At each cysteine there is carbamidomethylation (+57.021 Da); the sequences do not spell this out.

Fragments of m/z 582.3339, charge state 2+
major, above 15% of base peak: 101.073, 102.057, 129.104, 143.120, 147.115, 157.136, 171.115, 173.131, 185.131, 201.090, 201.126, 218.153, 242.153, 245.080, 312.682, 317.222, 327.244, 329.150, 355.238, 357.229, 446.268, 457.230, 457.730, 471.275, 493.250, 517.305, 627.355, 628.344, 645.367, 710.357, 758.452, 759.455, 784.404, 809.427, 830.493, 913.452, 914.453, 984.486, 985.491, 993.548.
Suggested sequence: VAALVGYTNAGK
Confidence: 0.90
Not ruled out: none in contention
Modified residues: none | Chemical formula: C52H86N14O16 | Protein: GTPase HflX (hflX, A0A2X0R3B1) | Taxon: Brochothrix thermosphacta | Stretches of unproven order: V1-A2, G6-G11
Fragment ions: 129.104 is y1-H2O, 143.120 is a2, 147.115 is y1, 171.115 is b2, 242.153 is b3, 327.244 is a4, 355.238 is b4, 710.357 is y7, 809.427 is y8, 993.548 is y10
Likely also present: SLRNPTDEAIQAEVAK, charge 3, m/z 581.32; its peaks: 201.126 is b2, 218.153 is y2, 317.222 is y3, 357.229 is b3, 446.268 is y4, 471.275 is b4, 517.305 is y5, 645.367 is y6, 758.452 is y7, 784.404 is b7, 913.452 is b8, 984.486 is b9

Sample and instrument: Sample details: material: bacterial cells; medium: meat simulation medium; time: exponential growth phase. Enzyme: trypsin. Spectra were acquired by HCD fragmentation; the instrument was Q Exactive HF-X.